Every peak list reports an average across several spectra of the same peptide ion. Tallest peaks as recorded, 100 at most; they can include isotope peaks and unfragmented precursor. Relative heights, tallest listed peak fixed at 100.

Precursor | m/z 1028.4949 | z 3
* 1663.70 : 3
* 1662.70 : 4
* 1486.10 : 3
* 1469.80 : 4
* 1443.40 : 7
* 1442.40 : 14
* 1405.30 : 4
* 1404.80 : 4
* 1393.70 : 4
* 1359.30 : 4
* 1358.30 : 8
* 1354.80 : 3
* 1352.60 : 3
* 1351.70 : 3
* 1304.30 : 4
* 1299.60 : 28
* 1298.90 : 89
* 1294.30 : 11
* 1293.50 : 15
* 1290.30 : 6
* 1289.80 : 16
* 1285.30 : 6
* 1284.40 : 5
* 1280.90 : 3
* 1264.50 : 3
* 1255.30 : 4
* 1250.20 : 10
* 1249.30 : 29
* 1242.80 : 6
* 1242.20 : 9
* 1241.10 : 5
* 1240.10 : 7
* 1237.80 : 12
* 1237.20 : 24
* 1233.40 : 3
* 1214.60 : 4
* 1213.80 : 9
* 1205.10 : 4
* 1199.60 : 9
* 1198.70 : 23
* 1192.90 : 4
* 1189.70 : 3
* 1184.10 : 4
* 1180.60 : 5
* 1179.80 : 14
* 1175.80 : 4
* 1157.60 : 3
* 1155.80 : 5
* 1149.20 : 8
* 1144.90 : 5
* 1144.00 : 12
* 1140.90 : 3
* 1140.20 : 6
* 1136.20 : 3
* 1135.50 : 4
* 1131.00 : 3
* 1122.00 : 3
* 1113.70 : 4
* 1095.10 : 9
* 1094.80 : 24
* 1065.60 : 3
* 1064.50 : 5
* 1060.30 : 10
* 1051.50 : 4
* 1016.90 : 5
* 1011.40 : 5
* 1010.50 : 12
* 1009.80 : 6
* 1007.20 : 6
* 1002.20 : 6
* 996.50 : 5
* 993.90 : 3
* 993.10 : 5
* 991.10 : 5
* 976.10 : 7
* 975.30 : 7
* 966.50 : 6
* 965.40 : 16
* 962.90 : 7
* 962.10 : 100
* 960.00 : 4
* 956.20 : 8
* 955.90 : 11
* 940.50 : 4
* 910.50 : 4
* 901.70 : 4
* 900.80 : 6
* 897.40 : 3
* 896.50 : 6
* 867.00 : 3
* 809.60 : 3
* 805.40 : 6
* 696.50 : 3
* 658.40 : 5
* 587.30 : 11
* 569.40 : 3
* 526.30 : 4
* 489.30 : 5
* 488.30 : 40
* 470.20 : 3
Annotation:
- 488.30: y4+
- 587.30: y5+
- 658.40: y6+
- 805.40: y7+
- 965.40: y8+
- 1064.50: y9+
- 1135.50: y10+
- 1264.50: y11+
- 1351.70: y12+
- 1662.70: y15+
- 1094.80: y19++
- 1144.00: y20++
- 1179.80: y21++
- 1237.20: y22++
- 1293.50: y23++
- 1358.30: y24++
- 1442.40: y26++
- 962.10: y26+++
- 896.50: b9+
- 867.00: b16++
- 910.50: b17++
- 1010.50: b19++
- 1060.30: b20++
- 1140.20: b21++
- 1213.80: b22++
- 1249.30: b23++
- 1298.90: b24++
- 1289.80: b24-H2O++
- 489.30: y4+ isotope
- 897.40: b9+ isotope
- 966.50: y8+ isotope
- 1065.60: y9+ isotope
- 1352.60: y12+ isotope
- 1663.70: y15+ isotope
Suggested sequence: ISPAEIDAVLM[+15.9949]QHPDVSEAVC[+57.0215]FAVPDEK
Confidence: 0.99
Mods: oxidation on M11 and carbamidomethylation on C21
Formula: C134H211N33O46S2
Calculated mass: 3082.4627 Da
Backbone bonds with an ion: 17 of 27
Protein's organism: Schizosaccharomyces pombe

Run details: Species of origin: Schizosaccharomyces pombe. Frag. method: CID. Fragment tolerance: 0.5 m/z.